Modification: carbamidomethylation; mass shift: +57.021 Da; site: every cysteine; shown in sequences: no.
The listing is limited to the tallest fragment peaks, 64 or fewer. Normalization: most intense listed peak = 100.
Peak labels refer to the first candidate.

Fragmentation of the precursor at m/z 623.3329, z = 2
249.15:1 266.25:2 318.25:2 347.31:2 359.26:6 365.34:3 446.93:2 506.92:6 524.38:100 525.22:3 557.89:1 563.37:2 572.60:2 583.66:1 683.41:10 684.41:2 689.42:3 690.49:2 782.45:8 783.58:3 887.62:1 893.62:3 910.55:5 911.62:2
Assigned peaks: 318.25 b3-H2O; 359.26 y3; 524.38 y9++; 563.37 b5; 683.41 y6; 684.41 y6 isotope; 782.45 y7; 783.58 y7 isotope; 887.62 b8; 893.62 y8-NH3; 910.55 y8; 911.62 y8 isotope
Putative peptide: TPHQVPVQPDK
Probability correct: 99%
Calculated mass: 1244.6513 Da | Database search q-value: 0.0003 | From protein: Pre-mRNA cleavage complex 2 protein Pcf11 (Pcf11, G3X9Z4) | Location: 268-278 | Precursor neutral mass: 1244.651 Da | Stretches of unproven order: T1-P2, P6-Q8, P9-K11

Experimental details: Origin (species): Mus musculus. Experimental condition: material: testis; treatment: anti-ASB1 immunoprecipitation; extract: immunoprecipitate, in-gel tryptic digest. The protein sample was treated with trypsin for digestion. The peptides were measured on LTQ Orbitrap Velos. Low-resolution MS/MS; allow 0.5 m/z on fragment masses.